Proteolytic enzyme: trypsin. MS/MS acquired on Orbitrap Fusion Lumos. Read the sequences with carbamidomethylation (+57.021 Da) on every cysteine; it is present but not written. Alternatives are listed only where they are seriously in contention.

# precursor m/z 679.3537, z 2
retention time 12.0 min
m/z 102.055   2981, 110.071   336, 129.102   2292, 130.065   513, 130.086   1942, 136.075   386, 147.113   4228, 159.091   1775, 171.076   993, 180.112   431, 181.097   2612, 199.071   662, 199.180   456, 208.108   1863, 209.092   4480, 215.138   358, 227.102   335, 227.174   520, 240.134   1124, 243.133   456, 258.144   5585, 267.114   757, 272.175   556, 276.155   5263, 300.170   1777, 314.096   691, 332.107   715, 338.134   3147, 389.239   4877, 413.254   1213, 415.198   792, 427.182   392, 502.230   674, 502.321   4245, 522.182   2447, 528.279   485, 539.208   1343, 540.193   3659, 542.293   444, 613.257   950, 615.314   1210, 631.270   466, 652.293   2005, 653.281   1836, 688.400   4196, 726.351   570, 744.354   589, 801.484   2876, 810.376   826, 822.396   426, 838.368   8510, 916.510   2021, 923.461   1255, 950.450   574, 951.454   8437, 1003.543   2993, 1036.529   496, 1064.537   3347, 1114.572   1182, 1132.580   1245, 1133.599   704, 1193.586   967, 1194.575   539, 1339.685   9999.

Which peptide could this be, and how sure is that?
QPESDLWLIEK
Match confidence: secure, 99%

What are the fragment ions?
{"102.055": "imm(E)", "129.102": "y(1)-H2O", "130.086": "y(1)-NH3", "147.113": "y(1)", "159.091": "imm(W)", "199.180": "internal-LI-CO", "208.108": "b(2)-H2O", "209.092": "b(2)-NH3", "215.138": "internal-IE-CO", "227.102": "internal-PE", "227.174": "internal-LI", "243.133": "internal-IE", "258.144": "y(2)-H2O", "272.175": "internal-LW-CO", "276.155": "y(2)", "300.170": "internal-LW", "314.096": "internal-ESD-H2O", "332.107": "internal-ESD", "338.134": "b(3)-NH3", "389.239": "y(3)", "413.254": "internal-LWL", "415.198": "internal-DLW", "502.230": "internal-SDLW", "502.321": "y(4)", "528.279": "internal-DLWL", "539.208": "b(5)-H2O", "540.193": "b(5)-NH3", "542.293": "internal-WLIE", "652.293": "b(6)-H2O", "653.281": "b(6)-NH3", "688.400": "y(5)", "801.484": "y(6)", "838.368": "b(7)-H2O", "916.510": "y(7)", "951.454": "b(8)-H2O", "1003.543": "y(8)", "1064.537": "b(9)-H2O", "1114.572": "y(9)-H2O", "1132.580": "y(9)", "1193.586": "b(10)-H2O"}

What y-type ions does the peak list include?
y1, y2, y3, y4, y5, y6, y7, y8 and y9.

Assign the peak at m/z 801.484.
That's y(6) at m/z 801.484, in other words the last 6 residues (LWLIEK), charge 1+.

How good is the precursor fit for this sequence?
Theoretical m/z = 679.3535, thus error = +0.2 ppm.